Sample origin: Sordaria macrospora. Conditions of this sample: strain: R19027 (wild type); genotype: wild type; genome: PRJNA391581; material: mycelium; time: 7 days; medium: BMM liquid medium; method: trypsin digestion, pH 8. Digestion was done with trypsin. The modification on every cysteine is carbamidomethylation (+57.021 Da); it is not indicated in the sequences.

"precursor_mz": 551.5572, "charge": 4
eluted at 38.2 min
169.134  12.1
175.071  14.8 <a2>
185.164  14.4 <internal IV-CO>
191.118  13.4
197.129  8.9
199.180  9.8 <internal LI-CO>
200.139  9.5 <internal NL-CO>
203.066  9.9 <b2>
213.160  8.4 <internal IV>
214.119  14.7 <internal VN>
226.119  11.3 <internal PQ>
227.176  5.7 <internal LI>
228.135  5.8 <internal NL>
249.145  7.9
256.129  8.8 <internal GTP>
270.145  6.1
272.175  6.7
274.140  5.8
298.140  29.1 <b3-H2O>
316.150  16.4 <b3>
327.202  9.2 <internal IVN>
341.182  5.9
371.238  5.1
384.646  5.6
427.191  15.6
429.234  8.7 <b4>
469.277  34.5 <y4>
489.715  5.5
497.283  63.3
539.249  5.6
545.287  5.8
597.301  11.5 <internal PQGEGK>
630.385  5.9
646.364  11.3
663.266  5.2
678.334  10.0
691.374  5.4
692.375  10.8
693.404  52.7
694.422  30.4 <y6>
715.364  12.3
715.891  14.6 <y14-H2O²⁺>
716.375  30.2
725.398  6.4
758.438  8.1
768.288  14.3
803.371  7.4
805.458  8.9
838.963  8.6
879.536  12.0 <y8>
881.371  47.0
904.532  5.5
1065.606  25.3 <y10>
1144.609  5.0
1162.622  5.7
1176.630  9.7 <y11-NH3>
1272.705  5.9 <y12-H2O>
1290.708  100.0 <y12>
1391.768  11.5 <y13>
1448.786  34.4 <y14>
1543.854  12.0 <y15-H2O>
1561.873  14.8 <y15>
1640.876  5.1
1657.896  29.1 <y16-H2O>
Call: DSLIVNLGTPQGEGKPKPPQK
Reliability: 99%
Other contenders: nothing close
Chemical formula: C97H163N27O31
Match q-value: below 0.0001
Organism: Sordaria macrospora
Residues the ladder does not order: D1-S2, V5-N6, P10-Q11, G12-E13, G14-K15, P16-K17, P18-K21